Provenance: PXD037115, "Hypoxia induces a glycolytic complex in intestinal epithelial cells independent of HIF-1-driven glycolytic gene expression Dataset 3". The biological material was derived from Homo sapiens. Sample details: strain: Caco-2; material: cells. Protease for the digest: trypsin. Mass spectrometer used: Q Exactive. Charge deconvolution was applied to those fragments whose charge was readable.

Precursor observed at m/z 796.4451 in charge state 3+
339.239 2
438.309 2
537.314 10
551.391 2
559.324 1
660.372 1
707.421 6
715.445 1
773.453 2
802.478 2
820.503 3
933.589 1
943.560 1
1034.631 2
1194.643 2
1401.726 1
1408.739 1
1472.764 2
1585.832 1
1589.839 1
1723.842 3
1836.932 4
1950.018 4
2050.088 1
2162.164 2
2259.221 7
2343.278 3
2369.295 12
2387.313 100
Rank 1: no confident match
Observed mass: 2386.313 Da